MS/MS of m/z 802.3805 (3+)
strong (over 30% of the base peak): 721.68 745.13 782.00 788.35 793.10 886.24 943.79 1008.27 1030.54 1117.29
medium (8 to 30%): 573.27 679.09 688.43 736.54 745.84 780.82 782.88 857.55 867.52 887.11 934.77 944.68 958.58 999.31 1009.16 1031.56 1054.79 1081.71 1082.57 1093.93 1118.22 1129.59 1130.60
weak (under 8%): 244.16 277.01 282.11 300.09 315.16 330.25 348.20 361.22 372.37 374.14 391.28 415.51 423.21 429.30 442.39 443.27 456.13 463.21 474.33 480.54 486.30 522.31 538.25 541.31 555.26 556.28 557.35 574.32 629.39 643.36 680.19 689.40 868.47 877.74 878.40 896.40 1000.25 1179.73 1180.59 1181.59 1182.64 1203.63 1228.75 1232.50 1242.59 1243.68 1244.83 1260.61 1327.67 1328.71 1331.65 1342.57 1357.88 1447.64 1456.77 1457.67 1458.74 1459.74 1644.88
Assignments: b3 (391.28), y7 2+ (429.30), y5 (629.39), y12 2+ (679.09), y19 3+ or b19 3+ (721.68), y13 2+ (736.54), y20 3+ (745.13), y14 2+ (793.10), y7 or y15 2+ (857.55), y16 2+ (886.24), y17-H2O 2+ (934.77), y17 2+ (943.79), y8 (958.58), y18-H2O 2+ or y18-NH3 2+ (999.31), y18 2+ (1008.27), y19 2+ or b19 2+ (1081.71), y20 2+ (1117.29), b13 (1447.64)
Candidate: (carb)-EAM(ox)EDGEIDGNKVTLDWAKPK (80%); something unlisted (20%)
Measured neutral mass: 2404.120 Da

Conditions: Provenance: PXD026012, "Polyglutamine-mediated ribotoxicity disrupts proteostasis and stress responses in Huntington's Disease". Species in the dataset: Homo sapiens and Mus musculus. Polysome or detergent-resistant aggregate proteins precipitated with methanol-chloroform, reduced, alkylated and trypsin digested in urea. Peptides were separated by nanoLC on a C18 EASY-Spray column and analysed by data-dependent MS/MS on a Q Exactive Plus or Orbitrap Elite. Sample details: method: CID, ion trap MS/MS peak list (MaxQuant). The digest was prepared with trypsin. Fragment m/z values are accurate only to about 0.5.